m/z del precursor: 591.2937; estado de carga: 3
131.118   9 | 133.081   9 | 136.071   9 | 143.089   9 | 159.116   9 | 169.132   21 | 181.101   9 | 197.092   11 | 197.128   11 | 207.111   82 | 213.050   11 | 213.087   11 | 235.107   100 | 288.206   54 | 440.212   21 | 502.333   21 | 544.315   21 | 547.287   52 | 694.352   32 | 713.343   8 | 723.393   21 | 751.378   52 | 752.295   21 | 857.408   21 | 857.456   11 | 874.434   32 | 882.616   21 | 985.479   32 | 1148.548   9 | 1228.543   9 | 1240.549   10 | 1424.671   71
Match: AYLPVNESFGFSGDLR [secure, 99%]
Error: +0.9 ppm
Intensity explained: 72%
Backbone bonds with an ion: 9 of 15
Precursor neutral mass: 1770.859 Da
Ions assigned:
m/z 288.206: y2
m/z 547.287: y5
m/z 694.352: y6
m/z 751.378: y7
m/z 985.479: y9
m/z 1228.543: y11
m/z 1424.671: y13
m/z 235.107: b2
m/z 544.315: b5
m/z 874.434: b8
m/z 857.408: b8-NH3
m/z 207.111: a2
m/z 169.132: PV-CO internal
m/z 197.128: PV internal

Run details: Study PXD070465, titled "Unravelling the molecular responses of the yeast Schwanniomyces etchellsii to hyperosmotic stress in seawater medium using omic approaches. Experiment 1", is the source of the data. Cells lysed, protein cleaned on 1D SDS-PAGE gel, trypsin digestion; nanoLC C18, 45 min gradient, TripleTOF 6600plus in SWATH mode, spectral library from gel slices. Sample conditions: organism: Schwanniomyces etchellsii; strain: CECT 11406; material: yeast cells. Digested with trypsin. Measured on TripleTOF 6600+.